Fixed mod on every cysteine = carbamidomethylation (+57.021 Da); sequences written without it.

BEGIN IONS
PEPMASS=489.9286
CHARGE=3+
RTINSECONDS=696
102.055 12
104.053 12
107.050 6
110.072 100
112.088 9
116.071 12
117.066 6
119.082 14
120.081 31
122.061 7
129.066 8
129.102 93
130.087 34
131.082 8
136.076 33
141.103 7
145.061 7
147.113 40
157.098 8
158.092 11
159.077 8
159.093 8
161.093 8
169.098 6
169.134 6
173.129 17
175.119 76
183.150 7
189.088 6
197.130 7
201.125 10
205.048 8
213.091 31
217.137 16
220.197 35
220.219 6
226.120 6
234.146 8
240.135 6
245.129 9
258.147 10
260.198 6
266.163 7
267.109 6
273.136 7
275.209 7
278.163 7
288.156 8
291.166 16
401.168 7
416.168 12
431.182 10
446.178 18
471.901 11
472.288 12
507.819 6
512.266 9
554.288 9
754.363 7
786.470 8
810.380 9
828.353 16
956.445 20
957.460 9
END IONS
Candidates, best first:
1. GSISAEHGIGFHKK [highly likely, 90%]
Mods: none
Chemical formula: C65H102N20O19
Precursor error: +0.7 ppm
Matched intensity: 37%
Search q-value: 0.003
Protein: D-2-hydroxyglutarate--pyruvate transhydrogenase DLD3 (DLD3, P39976)
Species: Saccharomyces cerevisiae
Measured neutral mass: 1466.764 Da
Order not fixed by the main ion series: G1-S2, S4-H7, G8-H12
Fragment matches: {"immonium H": 110.072, "y1-H2O": 129.102, "y1": 147.113, "y1-NH3": 130.087, "immonium F": 120.081, "immonium E": 102.055, "b3": 258.147, "internal SIS": 288.156, "y7": 786.470, "b2": 145.061, "y2": 275.209, "b3-H2O": 240.135, "a2": 117.066}

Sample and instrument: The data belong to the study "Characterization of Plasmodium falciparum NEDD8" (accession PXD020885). The sample was obtained from Saccharomyces cerevisiae. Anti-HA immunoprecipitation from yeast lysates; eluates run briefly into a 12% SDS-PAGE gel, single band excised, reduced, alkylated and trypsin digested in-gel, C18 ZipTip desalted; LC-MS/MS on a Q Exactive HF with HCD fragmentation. The sample: strain: BY4741; material: anti-HA immunoprecipitate of cell lysate; genotype: rub1 deletion expressing HA-tagged P. falciparum NEDD8; treatment: anti-HA immunoprecipitation; medium: YPD; extract: in-gel tryptic digest. enzyme=trypsin. For these measurements the instrument was Q Exactive HF and fragmentation was done by HCD.